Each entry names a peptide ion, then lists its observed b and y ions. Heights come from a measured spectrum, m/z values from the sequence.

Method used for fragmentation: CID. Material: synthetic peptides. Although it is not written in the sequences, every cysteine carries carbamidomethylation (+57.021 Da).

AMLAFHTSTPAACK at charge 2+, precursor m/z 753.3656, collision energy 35
[307.143]=143 (y2+)
[316.169]=127 (b3+)
[378.181]=95 (y3+)
[387.206]=111 (b4+)
[418.203]=63 (y8++)
[449.218]=32 (y4+)
[480.734]=32 (b9++)
[486.732]=143 (y9++)
[529.260]=32 (b10++)
[534.274]=111 (b5+)
[546.270]=634 (y5+)
[560.266]=159 (y10++)
[595.785]=270 (y11++)
[600.298]=48 (b12++)
[647.318]=174 (y6+)
[652.327]=333 (y12++)
[671.333]=396 (b6+)
[680.313]=32 (b13++)
[717.847]=79 (y13++)
[734.350]=428 (y7+)
[772.381]=238 (b7+)
[835.398]=809 (y8+)
[859.413]=95 (b8+)
[960.461]=270 (b9+)
[972.457]=999 (y9+)
[1119.525]=428 (y10+)
[1128.551]=127 (b11+)
[1190.562]=159 (y11+)
[1199.588]=222 (b12+)
[1303.646]=95 (y12+)
[1359.618]=143 (b13+)

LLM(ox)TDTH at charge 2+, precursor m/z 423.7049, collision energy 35
[156.077]=20 (y1+)
[227.175]=310 (b2+)
[257.124]=220 (y2+)
[310.621]=100 (y5++)
[367.163]=140 (y6++)
[372.151]=40 (y3+)
[374.211]=100 (b3+)
[473.199]=230 (y4+)
[475.258]=20 (b4+)
[590.285]=170 (b5+)
[620.234]=999 (y5+)
[733.319]=70 (y6+)

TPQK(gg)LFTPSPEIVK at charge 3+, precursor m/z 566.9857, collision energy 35
[199.108]=30 (b2+)
[246.181]=10 (y2+)
[293.184]=20 (y5++)
[327.166]=60 (b3+)
[336.700]=10 (y6++)
[341.698]=30 (b5++)
[359.265]=20 (y3+)
[385.226]=789 (y7++)
[415.232]=160 (b6++)
[435.750]=260 (y8++)
[465.756]=440 (b7++)
[488.308]=10 (y4+)
[514.282]=20 (b8++)
[557.798]=40 (b9++)
[585.361]=140 (y5+)
[670.846]=30 (b11++)
[672.393]=110 (y6+)
[682.388]=110 (b5+)
[686.895]=30 (y11++)
[727.388]=10 (b12++)
[750.925]=70 (y12++)
[769.445]=999 (y7+)
[776.922]=30 (b13++)
[799.451]=20 (y13++)
[829.457]=130 (b6+)
[870.493]=150 (y8+)
[930.504]=230 (b7+)
[1017.562]=20 (y9+)

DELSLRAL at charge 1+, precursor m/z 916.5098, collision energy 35
[358.161]=20 (b3+)
[359.240]=10 (y3+)
[445.193]=20 (b4+)
[472.324]=10 (y4+)
[559.356]=40 (y5+)
[672.440]=440 (y6+)
[714.378]=200 (b6+)
[785.415]=70 (b7+)
[801.483]=999 (y7+)

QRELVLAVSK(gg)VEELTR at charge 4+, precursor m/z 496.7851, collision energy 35
[175.119]=30 (y1+)
[195.129]=10 (y3++)
[259.650]=20 (y4++)
[264.150]=30 (b4++)
[276.167]=120 (y2+)
[285.167]=30 (b2+)
[313.685]=200 (b5++)
[324.172]=50 (y5++)
[330.186]=20 (y7+++)
[359.196]=20 (y8+++)
[370.227]=430 (b6++)
[373.706]=70 (y6++)
[389.251]=130 (y3+)
[392.219]=220 (y9+++)
[405.745]=390 (b7++)
[413.579]=30 (b10+++)
[414.210]=30 (b3+)
[415.898]=160 (y10+++)
[446.602]=100 (b11+++)
[453.593]=999 (y11+++)
[455.279]=420 (b8++)
[486.616]=70 (y12+++)
[518.293]=200 (y4+)
[524.310]=50 (y13+++)
[527.294]=230 (b4+)
[532.630]=190 (b13+++)
[538.291]=949 (y8++)
[567.324]=10 (y14+++)
[570.325]=50 (b14+++)
[587.825]=719 (y9++)
[604.007]=10 (b15+++)
[619.358]=10 (y15+++)
[619.864]=80 (b10++)
[623.344]=979 (y10++)
[626.362]=579 (b5+)
[647.336]=150 (y5+)
[669.399]=100 (b11++)
[679.886]=569 (y11++)
[729.420]=40 (y12++)
[733.920]=70 (b12++)
[739.446]=110 (b6+)
[746.404]=30 (y6+)
[785.962]=10 (y13++)
[798.441]=80 (b13++)
[810.483]=100 (b7+)
[850.483]=10 (y14++)
[909.552]=10 (b8+)

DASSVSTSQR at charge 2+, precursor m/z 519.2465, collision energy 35
[175.119]=77 (y1+)
[187.071]=51 (b2+)
[274.103]=77 (b3+)
[303.178]=102 (y2+)
[361.135]=51 (b4+)
[390.210]=128 (y3+)
[426.215]=154 (y8++)
[460.204]=256 (b5+)
[461.733]=77 (y9++)
[491.257]=205 (y4+)
[547.236]=77 (b6+)
[578.289]=999 (y5+)
[677.358]=205 (y6+)
[735.316]=51 (b8+)
[764.390]=128 (y7+)
[851.422]=128 (y8+)
[863.374]=26 (b9+)

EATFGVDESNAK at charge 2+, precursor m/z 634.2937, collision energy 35
[201.087]=10 (b2+)
[302.135]=30 (b3+)
[332.193]=40 (y3+)
[419.225]=120 (y4+)
[449.203]=30 (b4+)
[483.730]=140 (y9++)
[506.225]=20 (b5+)
[534.254]=200 (y10++)
[548.267]=120 (y5+)
[569.772]=50 (y11++)
[605.293]=110 (b6+)
[663.294]=999 (y6+)
[720.320]=30 (b7+)
[762.363]=200 (y7+)
[819.384]=669 (y8+)
[849.362]=80 (b8+)
[936.395]=120 (b9+)
[966.453]=200 (y9+)
[1050.438]=10 (b10+)
[1067.500]=70 (y10+)
[1121.475]=30 (b11+)

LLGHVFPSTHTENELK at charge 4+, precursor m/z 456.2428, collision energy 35
[227.175]=40 (b2+)
[260.197]=60 (y2+)
[334.200]=40 (b6++)
[385.860]=60 (y10+++)
[421.256]=20 (b4+)
[434.882]=20 (y11+++)
[513.591]=50 (y13+++)
[520.324]=20 (b5+)
[521.591]=60 (b14+++)
[532.599]=999 (y14+++)
[570.293]=589 (y15+++)
[578.286]=160 (y10++)
[651.820]=40 (y11++)
[667.393]=20 (b6+)
[701.354]=40 (y12++)
[717.362]=30 (b13++)
[733.373]=10 (y6+)
[781.884]=20 (b14++)

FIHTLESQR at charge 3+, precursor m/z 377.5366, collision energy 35
[152.092]=30 (y2++)
[175.119]=110 (y1+)
[195.608]=110 (y3++)
[199.613]=40 (b3++)
[250.137]=40 (b4++)
[260.130]=20 (y4++)
[261.160]=80 (b2+)
[303.178]=120 (y2+)
[306.679]=140 (b5++)
[316.672]=40 (y5++)
[367.196]=50 (y6++)
[371.200]=999 (b6++)
[390.210]=919 (y3+)
[398.219]=90 (b3+)
[414.716]=40 (b7++)
[435.725]=250 (y7++)
[478.745]=20 (b8++)
[492.267]=360 (y8++)
[499.266]=110 (b4+)
[519.252]=569 (y4+)
[612.350]=80 (b5+)
[632.336]=30 (y5+)
[733.384]=20 (y6+)
[741.393]=40 (b6+)